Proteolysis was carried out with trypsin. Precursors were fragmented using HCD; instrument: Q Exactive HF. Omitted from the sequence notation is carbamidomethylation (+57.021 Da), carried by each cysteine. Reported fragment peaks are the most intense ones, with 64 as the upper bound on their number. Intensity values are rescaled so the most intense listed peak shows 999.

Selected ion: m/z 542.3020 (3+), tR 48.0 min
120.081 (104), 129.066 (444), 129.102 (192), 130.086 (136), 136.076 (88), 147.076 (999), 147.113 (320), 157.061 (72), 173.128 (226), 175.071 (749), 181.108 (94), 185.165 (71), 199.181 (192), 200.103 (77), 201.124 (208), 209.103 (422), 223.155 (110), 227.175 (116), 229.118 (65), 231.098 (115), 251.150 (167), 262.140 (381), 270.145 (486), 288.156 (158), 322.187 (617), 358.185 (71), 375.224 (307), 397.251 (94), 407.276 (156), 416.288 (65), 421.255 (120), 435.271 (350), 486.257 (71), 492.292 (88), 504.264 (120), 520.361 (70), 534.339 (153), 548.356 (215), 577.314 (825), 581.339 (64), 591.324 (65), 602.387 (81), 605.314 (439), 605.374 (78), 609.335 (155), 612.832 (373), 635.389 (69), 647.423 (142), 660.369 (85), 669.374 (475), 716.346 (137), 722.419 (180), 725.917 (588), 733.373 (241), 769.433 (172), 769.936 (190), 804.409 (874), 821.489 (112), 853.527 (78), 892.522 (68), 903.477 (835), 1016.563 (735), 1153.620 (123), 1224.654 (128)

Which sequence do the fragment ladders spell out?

The precursor's neutral mass is 1623.884 Da, given m/z 542.3020 and charge 3+.

Here is the y series, read from the C-terminus and starting from water plus a proton (19.018):
y1 147.113: +128.095 = K
y2 262.140: +115.027 = D
y3 375.224: +113.084 = L/I
y4 504.264: +129.040 = E
y5 605.314: +101.050 = T
y6 733.373: +128.059 = Q
y7 804.409: +71.036 = A
y8 903.477: +99.068 = V
y9 1016.563: +113.086 = L/I
y10 1153.620: +137.057 = H
y11 1224.654: +71.034 = A
From the final y ion to the whole peptide (MH+): 400.24 = a stretch of undetermined residues

The b series goes from the N-terminus, and its starting value is a proton (1.007):
b2 175.071: +174.064 = a mass that would fit S + S
b3 288.156: +113.085 = L/I
b 609.335: +321.179 = a stretch of undetermined residues
b 722.419: +113.084 = L/I
b 821.489: +99.070 = V
b 892.522: +71.033 = A

Joining the ladders at b 288.156 and y 1224.654: 113.09 = L/I

These singly charged ions give only part of the sequence: (174.064 Da)LLAHLVAQTELDK. Each L may be isoleucine.

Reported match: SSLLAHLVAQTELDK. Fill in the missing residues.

SS weighs 174.064, for the gap of 174.064.
Peptide mass: 1623.883 Da (calculated).

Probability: 99%
Fragment assignments: 129.10: y1-H2O | 130.09: y1-NH3 | 147.08: a2 | 147.11: y1 | 157.06: b2-H2O | 173.13: internal SL-CO | 175.07: b2 | 181.11: internal AH-CO | 199.18: internal LL-CO | 200.10: internal AQ | 201.12: internal SL | 209.10: internal AH | 223.16: internal HL-CO | 227.18: internal LL | 229.12: internal LD | 231.10: internal TE | 251.15: internal HL | 262.14: y2 | 270.15: b3-H2O | 288.16: b3 | 322.19: internal LAH | 358.19: y6-H2O++ | 375.22: y3 | 421.26: internal AHLV | 435.27: internal LLAH | 486.26: y4-H2O | 504.26: y4 | 577.31: y10++ | 581.34: a6 | 591.32: b6-H2O | 605.31: y5 | 609.34: b6 | 612.83: y11++ | 660.37: y12-H2O++ | 669.37: y12++ | 716.35: y6-NH3 | 722.42: b7 | 725.92: y13++ | 733.37: y6 | 769.43: y14++ | 769.94: y14++ 13C | 804.41: y7 | 821.49: b8 | 892.52: b9 | 903.48: y8 | 1016.56: y9 | 1153.62: y10 | 1224.65: y11